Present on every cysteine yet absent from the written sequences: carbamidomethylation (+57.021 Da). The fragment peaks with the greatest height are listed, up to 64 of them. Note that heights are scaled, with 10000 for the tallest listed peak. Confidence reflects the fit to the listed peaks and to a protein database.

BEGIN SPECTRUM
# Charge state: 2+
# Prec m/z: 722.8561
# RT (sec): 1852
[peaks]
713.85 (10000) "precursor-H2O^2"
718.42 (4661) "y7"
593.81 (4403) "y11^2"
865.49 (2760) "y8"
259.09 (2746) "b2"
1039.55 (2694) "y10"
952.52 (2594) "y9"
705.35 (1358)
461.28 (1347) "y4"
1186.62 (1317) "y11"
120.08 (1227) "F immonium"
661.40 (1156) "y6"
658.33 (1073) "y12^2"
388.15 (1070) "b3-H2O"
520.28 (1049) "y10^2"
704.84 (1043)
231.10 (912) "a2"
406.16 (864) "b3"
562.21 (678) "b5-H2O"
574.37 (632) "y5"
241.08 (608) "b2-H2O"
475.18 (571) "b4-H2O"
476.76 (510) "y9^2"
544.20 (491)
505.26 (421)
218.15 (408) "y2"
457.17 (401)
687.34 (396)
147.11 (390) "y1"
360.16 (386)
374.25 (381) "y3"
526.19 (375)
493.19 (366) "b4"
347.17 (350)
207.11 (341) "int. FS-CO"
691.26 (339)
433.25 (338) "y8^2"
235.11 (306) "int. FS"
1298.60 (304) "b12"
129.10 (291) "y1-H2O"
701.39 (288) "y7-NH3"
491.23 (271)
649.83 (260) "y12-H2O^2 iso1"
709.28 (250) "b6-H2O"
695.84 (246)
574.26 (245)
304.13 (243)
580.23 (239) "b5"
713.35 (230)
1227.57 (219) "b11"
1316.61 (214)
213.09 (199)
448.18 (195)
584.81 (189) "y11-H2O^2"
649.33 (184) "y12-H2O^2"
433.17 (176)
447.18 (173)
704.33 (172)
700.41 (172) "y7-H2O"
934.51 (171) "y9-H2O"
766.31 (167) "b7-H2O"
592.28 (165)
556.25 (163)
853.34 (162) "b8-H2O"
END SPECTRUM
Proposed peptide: EEFSSFGSISRAK (near certain)
PTMs: none
Formula: C63H97N17O22
Precursor error: -1.2 ppm
Matched intensity: 85%
Cleavages seen: 12 of 12
Observed mass: 1443.698 Da

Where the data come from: Acquired with HCD fragmentation. Sample: chemically synthesised peptides.